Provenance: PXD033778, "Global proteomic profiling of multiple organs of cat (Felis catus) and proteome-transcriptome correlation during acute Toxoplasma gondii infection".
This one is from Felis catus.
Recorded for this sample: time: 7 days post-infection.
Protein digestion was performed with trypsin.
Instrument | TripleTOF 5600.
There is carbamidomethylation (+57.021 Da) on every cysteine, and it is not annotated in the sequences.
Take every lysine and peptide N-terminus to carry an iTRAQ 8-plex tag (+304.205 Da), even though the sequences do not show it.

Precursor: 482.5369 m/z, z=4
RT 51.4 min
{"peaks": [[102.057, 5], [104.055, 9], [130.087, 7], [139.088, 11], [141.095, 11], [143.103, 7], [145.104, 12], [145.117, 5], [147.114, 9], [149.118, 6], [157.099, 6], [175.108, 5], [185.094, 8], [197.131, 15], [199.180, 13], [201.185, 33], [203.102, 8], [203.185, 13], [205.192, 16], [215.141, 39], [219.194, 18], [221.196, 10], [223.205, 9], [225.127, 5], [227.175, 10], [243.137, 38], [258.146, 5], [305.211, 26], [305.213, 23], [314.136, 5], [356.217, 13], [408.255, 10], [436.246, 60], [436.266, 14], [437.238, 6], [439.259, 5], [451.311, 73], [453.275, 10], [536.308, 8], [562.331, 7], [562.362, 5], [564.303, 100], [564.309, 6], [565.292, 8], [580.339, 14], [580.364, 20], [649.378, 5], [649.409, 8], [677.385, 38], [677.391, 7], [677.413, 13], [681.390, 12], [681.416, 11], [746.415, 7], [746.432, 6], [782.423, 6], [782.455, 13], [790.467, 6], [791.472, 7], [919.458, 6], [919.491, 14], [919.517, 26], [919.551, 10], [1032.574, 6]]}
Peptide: MQLLEIITTEK - confident, 99%
Modifications: only the fixed ones
Formula: C72[13C]14H151N19[15N]2O25S
Calculated mass: 1926.1321 Da
Precursor mass error: -7.1 ppm
Share of listed intensity explained: 32%
Cleavages seen: 9 of 10
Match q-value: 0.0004
Neutral mass: 1926.118 Da
Residues the ladder does not order: none
Marked peaks: 104.055 [imm. M]; 305.211 [whole tag]; 356.217 [internal-LLE]; 408.255 [a1]; 436.246 [b1]; 439.259 [y5-H2O^2]; 451.311 [y1]; 536.308 [a2]; 564.309 [b2]; 580.364 [y2]; 649.409 [a3]; 677.391 [b3]; 681.416 [y3]; 746.432 [y10^2]; 782.455 [y4]; 790.467 [b4]; 919.517 [b5]